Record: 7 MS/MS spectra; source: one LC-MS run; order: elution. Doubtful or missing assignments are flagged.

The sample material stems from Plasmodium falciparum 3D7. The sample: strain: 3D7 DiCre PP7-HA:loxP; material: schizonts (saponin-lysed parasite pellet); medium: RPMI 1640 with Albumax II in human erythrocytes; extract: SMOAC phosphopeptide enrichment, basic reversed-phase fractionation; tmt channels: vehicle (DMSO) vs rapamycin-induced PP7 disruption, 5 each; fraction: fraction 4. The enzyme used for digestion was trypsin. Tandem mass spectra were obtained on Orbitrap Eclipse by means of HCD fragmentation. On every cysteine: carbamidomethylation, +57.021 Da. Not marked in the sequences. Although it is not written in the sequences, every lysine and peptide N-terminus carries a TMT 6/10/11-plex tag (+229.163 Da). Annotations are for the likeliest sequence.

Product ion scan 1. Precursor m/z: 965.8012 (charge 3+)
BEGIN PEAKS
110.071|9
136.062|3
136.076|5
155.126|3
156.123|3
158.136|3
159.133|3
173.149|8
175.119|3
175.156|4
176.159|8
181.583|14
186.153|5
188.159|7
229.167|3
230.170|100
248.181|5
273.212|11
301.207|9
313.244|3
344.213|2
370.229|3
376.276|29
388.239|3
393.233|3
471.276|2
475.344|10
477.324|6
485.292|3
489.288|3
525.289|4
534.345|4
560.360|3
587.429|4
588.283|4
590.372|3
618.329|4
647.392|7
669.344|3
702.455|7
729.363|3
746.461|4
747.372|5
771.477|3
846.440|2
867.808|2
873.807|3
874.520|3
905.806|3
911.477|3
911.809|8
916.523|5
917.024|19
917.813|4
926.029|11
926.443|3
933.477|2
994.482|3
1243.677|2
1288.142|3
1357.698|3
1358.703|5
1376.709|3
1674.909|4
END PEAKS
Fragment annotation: 230.17 is cleaved tag, 376.28 is y1+, 273.21 is a1+, 301.21 is b1+, 477.32 is y2+, 747.37 is b5+, 618.33 is b4+, 388.24 is b2+, 994.48 is b16-NH3++, 560.36 is y3-CH4SO+, 729.36 is b5-H2O+, 370.23 is b2-H2O+, 489.29 is b3+, 846.44 is b6+, 471.28 is b3-H2O+, 933.48 is b7+
Sequence: ASTEEVSQERSENSIQVS(ph)M(ox)TK picked at isotope +1, 50%; alternatively ASTEEVSQERSENS(ph)IQVSM(ox)TK picked at isotope +1, 25%; alternatively ASTEEVSQERS(ph)ENSIQVSM(ox)TK picked at isotope +1, 15%
The doubt is over which residue is modified.
Protein: Endonuclease ALBA3 (ALBA3, Q8IJX8)
Taxon: Plasmodium falciparum
Observed mass: 2894.382 Da (M+1 peak)

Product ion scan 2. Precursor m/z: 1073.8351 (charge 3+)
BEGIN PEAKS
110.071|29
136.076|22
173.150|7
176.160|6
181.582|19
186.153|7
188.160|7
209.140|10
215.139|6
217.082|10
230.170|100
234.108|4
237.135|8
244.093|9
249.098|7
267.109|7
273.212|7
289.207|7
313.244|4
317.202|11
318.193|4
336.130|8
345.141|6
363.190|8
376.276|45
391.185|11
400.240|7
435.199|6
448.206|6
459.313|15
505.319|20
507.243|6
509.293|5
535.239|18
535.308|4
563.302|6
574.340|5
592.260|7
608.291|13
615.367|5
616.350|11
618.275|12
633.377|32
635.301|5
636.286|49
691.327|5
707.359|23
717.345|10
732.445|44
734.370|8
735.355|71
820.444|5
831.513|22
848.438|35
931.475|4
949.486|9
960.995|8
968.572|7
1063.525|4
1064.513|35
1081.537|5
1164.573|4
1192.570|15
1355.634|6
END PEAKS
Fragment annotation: 230.17 is cleaved tag, 376.28 is y1+, 732.45 is y4+, 633.38 is y3+, 110.07 is imm. H, 707.36 is y10++, 831.51 is y5+, 136.08 is imm. Y, 505.32 is y2+, 616.35 is y3-NH3+, 734.37 is b5+, 968.57 is y6+, 345.14 is int TDQ, 635.30 is b4+, 615.37 is y3-H2O+, 1063.53 is b8+
Sequence: CGSTVITDQYVS(ph)GQDNSEHVVQEK picked at isotope +1, 20%; alternatively CGSTVIT(ph)DQYVSGQ(deam)DNSEHVVQEK, 15%; alternatively CGSTVITDQY(ph)VSGQDNSEHVVQEK picked at isotope +1, 15%; alternatively CGSTVIT(ph)DQYVSGQDN(deam)SEHVVQEK, 15%
Observed mass: 3218.483 Da (M+1 peak)

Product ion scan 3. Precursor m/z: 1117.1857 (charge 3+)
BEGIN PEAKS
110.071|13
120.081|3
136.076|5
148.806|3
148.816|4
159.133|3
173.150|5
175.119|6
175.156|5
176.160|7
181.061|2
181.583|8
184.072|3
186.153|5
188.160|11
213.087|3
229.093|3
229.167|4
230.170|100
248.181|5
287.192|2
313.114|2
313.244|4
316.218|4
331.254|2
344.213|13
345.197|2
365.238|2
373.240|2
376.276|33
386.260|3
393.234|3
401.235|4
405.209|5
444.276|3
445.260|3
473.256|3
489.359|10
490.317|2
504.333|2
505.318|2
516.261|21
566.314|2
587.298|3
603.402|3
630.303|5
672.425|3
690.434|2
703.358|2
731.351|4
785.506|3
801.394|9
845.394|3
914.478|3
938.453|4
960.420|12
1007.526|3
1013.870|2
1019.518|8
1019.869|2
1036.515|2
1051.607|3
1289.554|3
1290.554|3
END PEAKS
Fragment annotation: 230.17 is cleaved tag, 376.28 is y1+, 516.26 is b3+, 960.42 is b7+, 489.36 is y2+, 630.30 is b4+, 401.24 is b2+, 731.35 is b5+, 672.43 is y4-H2O+, 845.39 is b6+, 1290.55 is b10+ iso1, 1289.55 is b10+, 603.40 is y3+, 785.51 is y5-H2O+, 287.19 is b1+, 373.24 is a2+, 690.43 is y4+, 703.36 is a5+
Sequence: GNDNTNDTNNLS(ph)S(ph)AKTS(ph)NISNLK, 15%; alternatively GNDNTNDTNNLS(ph)SAKT(ph)S(ph)NISNLK, 10%; alternatively GNDNTNDTNNLSS(ph)AKT(ph)S(ph)NISNLK, 10%; alternatively GNDNTNDTNNLS(ph)SAKTS(ph)NIS(ph)NLK, 10%
The doubt is over which residue is modified.
Observed mass: 3348.535 Da

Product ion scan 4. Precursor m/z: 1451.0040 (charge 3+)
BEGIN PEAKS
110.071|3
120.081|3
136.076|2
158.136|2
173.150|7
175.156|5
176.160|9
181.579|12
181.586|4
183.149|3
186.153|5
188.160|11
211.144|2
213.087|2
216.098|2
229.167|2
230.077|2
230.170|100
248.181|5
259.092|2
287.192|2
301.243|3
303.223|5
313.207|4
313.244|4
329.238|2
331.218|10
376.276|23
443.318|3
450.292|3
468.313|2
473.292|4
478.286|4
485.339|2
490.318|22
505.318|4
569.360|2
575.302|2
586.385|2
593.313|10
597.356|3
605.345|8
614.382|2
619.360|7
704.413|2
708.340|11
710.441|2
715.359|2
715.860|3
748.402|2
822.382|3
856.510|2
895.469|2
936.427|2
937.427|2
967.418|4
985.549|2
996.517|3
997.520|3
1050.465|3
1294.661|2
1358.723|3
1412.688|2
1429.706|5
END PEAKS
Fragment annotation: 230.17 is cleaved tag, 376.28 is y1+, 490.32 is y2+, 708.34 is b4+, 593.31 is b3+, 331.22 is b1+, 605.35 is y3+, 303.22 is a1+, 478.29 is b2+, 473.29 is y2-NH3+, 1050.47 is b7+, 822.38 is b5+, 450.29 is a2+, 120.08 is imm. F, 937.43 is b6+ iso1, 575.30 is b3-H2O+, 936.43 is b6+, 704.41 is y4+
Sequence: TFDDNNNLTDNTPLINRLNDENNEFSS(ph)NNVDNK picked at isotope +2, 20%; alternatively TFDDNNNLTDNT(ph)PLINRLNDENNEFSSNNVDNK picked at isotope +2, 20%; alternatively TFDDNNNLTDNTPLINRLNDENNEFS(ph)SNNVDNK picked at isotope +2, 20%; alternatively TFDDNNNLT(ph)DNTPLINRLNDENNEFSSNNVDNK picked at isotope +2, 10%
The doubt is over which residue is modified.
Observed mass: 4349.990 Da (M+2 peak)

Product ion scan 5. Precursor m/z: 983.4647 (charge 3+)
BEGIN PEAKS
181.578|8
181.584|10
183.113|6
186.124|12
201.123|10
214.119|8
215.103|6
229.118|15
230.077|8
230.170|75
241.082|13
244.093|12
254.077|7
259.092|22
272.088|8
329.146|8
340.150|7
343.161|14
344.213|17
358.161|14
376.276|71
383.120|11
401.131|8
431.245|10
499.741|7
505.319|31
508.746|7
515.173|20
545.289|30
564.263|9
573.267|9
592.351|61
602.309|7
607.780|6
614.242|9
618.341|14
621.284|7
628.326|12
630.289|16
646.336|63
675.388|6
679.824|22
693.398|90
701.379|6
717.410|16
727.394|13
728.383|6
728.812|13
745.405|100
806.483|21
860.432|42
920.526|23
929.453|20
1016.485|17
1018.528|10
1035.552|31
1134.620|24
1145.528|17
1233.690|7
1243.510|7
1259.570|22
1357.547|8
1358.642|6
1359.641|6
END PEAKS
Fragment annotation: 745.41 is b5+, 693.40 is y4+, 230.17 is cleaved tag, 376.28 is y1+, 646.34 is b4+, 592.35 is y3+, 860.43 is b6+, 505.32 is y2+, 1035.55 is y7+, 545.29 is b3+, 1134.62 is y8+, 920.53 is y6+, 1259.57 is b10-H3PO4+, 259.09 is int EE, 806.48 is y5+, 929.45 is b7-H3PO4+, 1145.53 is b9-H3PO4+, 344.21 is b1+, 1016.49 is b8-H3PO4+, 717.41 is a5+, 229.12 is int VE, 343.16 is int ENV, 358.16 is int VEE, 618.34 is a4+, 727.39 is b5-H2O+, 241.08 is int EE-H2O, 628.33 is b4-H2O+, 186.12 is int NV-CO, 244.09 is int EN, 201.12 is int TV, 431.25 is b2+, 1018.53 is y7-NH3+, 1357.55 is b10+, 214.12 is int NV, 230.08 is int DN, 329.15 is int VDN, 1233.69 is y9+, 1243.51 is b9+, 340.15 is int VEE-H2O, 1359.64 is b11-H3PO4+ iso1, 675.39 is y4-H2O+, 1358.64 is b11-H3PO4+, 215.10 is int VD, 728.38 is b5-NH3+, 183.11 is int TV-H2O
Sequence: NSNTVDS(ph)SENVEEVVDNLTSEK picked at isotope +1, 80%; alternatively NSNTVDSS(ph)ENVEEVVDNLTSEK picked at isotope +1, 20%
The doubt is over which residue is modified.
Protein: KS1 protein (PF3D7_1441100, Q8IL59)
Taxon: Plasmodium falciparum
Observed mass: 2947.372 Da (M+1 peak)

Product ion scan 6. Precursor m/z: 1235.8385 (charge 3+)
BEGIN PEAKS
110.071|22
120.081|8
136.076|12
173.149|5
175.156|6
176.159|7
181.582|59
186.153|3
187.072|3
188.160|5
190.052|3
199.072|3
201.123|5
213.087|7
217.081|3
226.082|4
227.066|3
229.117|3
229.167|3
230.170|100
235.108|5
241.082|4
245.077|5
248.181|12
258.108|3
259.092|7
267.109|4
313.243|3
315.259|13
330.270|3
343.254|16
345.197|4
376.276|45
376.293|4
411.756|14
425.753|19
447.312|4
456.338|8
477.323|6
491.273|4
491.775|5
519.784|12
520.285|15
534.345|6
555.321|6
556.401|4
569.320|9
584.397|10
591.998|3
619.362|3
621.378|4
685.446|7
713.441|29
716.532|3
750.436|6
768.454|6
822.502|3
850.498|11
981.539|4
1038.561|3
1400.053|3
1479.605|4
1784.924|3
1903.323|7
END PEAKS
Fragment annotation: 230.17 is cleaved tag, 376.28 is y1+, 713.44 is b4+, 110.07 is imm. H, 425.75 is b5++, 343.25 is b1+, 520.29 is b7++ iso1, 315.26 is a1+, 136.08 is imm. Y, 519.78 is b7++, 850.50 is b5+, 584.40 is b3+, 569.32 is b8++, 120.08 is imm. F, 456.34 is b2+, 685.45 is a4+, 259.09 is int EE, 534.35 is y3+, 750.44 is y5-H2O+, 477.32 is y2+, 235.11 is int YA, 245.08 is int DE, 621.38 is y4+, 241.08 is int EE-H2O, 267.11 is int EH, 491.27 is b6++, 556.40 is a3+, 981.54 is b6+, 1038.56 is b7+, 822.50 is a5+, 217.08 is int DE-CO, 187.07 is int EG, 258.11 is int QE, 227.07 is int DE-H2O
Sequence: IIQEHMGVYAS(ph)DFDEGEES(ph)ES(ph)DFSGTK, 30%; alternatively IIQEHMGVY(ph)ASDFDEGEES(ph)ES(ph)DFSGTK, 25%; alternatively IIQEHMGVY(ph)AS(ph)DFDEGEESES(ph)DFSGTK, 20%; alternatively IIQEHMGVY(ph)AS(ph)DFDEGEES(ph)ESDFSGTK, 20%
The doubt is over which residue is modified.
Protein: HECT-type E3 ubiquitin transferase (PF3D7_0704600, C0H4K6)
Taxon: Plasmodium falciparum
Observed mass: 3704.494 Da

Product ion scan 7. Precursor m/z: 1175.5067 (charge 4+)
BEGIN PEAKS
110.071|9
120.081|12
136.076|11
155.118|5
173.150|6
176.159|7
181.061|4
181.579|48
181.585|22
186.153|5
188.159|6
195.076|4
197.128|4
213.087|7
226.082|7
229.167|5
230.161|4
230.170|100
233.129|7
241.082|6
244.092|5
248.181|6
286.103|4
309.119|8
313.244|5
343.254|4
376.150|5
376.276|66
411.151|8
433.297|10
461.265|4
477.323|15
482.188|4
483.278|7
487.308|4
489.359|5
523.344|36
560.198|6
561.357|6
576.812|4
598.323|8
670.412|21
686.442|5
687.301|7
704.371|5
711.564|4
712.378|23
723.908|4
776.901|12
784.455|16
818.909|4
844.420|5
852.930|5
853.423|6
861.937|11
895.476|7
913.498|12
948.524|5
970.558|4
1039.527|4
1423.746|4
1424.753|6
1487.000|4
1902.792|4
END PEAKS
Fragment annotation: 230.17 is cleaved tag, 376.28 is y1+, 523.34 is y2+, 712.38 is b10++, 670.41 is y3+, 784.46 is y4+, 120.08 is imm. F, 913.50 is y5+, 776.90 is b11++, 136.08 is imm. Y, 861.94 is b13-H3PO4++, 110.07 is imm. H, 598.32 is b8++, 483.28 is b6++, 226.08 is int EN-H2O, 1424.75 is b10+ iso1, 948.52 is b6-NH3+, 244.09 is int EN, 376.15 is int PYD, 1423.75 is b10+, 1039.53 is b16-H3PO4++, 818.91 is b12-NH3++, 343.25 is b1+
Sequence: LNRNTHTELDETS(ph)IQNNLDS(ph)PYDDDS(ph)ESLENFFK, 20%; alternatively LNRNTHTELDETS(ph)IQNNLDS(ph)PYDDDSES(ph)LENFFK, 15%; alternatively LNRNTHTELDET(ph)SIQNNLDS(ph)PYDDDS(ph)ESLENFFK, 10%; alternatively LNRNTHTELDET(ph)SIQNNLDS(ph)PYDDDSES(ph)LENFFK, 10%
The doubt is over which residue is modified.
Observed mass: 4697.998 Da